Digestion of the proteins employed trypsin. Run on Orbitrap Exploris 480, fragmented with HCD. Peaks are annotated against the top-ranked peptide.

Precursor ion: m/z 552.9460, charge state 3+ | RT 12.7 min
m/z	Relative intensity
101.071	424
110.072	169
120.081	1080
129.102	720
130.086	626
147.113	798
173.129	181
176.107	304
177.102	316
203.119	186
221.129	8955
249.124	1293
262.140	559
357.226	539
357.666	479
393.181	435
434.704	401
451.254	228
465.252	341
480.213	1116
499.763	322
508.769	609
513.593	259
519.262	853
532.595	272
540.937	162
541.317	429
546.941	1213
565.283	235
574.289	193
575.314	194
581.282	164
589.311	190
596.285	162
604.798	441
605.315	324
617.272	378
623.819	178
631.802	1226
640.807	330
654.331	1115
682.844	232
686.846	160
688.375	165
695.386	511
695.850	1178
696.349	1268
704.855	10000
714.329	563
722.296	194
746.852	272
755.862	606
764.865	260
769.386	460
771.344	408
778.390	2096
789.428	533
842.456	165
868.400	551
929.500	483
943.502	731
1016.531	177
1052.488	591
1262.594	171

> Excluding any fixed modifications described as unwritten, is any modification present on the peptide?
The answer is no.

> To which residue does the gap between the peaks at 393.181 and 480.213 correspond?
The observed gap, 87.032, agrees with the residue mass of serine (S), 87.032.

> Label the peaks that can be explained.
110.072 imm(H), 120.081 imm(F), 129.102 y1-H2O, 130.086 y1-NH3, 147.113 y1, 221.129 a2, 249.124 b2, 262.140 y2, 357.226 internal TVR, 357.666 y6++, 393.181 y3, 434.704 y8++, 480.213 y4, 519.262 y14+++, 546.941 p-H2O+++, 589.311 b11++, 596.285 y11-NH3++, 604.798 y11++, 617.272 y5, 623.819 b12-H2O++, 654.331 y12++, 695.850 y13-H2O++, 696.349 y13-NH3++, 704.855 y13++, 714.329 y6, 746.852 b14-H2O++, 755.862 b14++, 769.386 y14-H2O++, 771.344 y7, 778.390 y14++, 789.428 b7, 868.400 y8, 943.502 b9, 1052.488 y10

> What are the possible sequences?
TFTVRPSPGPHSMDK
Confidence: 99%